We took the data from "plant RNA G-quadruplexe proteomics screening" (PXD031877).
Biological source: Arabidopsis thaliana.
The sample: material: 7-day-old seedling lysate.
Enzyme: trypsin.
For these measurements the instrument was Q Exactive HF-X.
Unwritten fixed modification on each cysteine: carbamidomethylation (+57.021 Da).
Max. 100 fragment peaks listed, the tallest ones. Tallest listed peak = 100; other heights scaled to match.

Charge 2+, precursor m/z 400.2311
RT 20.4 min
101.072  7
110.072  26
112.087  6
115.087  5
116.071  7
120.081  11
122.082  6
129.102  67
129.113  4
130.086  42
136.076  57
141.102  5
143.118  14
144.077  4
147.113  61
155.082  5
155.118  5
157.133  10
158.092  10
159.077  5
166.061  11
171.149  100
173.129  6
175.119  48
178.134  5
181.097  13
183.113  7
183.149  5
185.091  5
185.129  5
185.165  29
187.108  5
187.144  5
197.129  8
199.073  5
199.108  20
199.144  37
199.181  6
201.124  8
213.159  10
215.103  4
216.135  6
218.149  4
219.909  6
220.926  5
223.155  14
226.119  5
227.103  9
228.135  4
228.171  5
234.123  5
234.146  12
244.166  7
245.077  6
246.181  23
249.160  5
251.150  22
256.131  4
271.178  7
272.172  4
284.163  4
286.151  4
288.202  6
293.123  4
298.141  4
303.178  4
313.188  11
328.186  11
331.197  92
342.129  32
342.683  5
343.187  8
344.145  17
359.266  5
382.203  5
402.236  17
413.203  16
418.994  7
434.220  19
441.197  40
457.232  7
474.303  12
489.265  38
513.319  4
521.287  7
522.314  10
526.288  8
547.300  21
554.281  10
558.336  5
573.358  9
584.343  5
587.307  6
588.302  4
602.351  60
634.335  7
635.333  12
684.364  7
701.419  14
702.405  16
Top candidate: EDPVIVK
P(correct): 70%
Annotation: 129.10 [y1-H2O], 147.11 [y1], 130.09 [y1-NH3], 441.20 [b4], 342.13 [b3], 246.18 [y2], 413.20 [a4], 635.33 [b6-H2O], 554.28 [b5], 526.29 [a5], 245.08 [b2], 359.27 [y3], 228.17 [y2-H2O]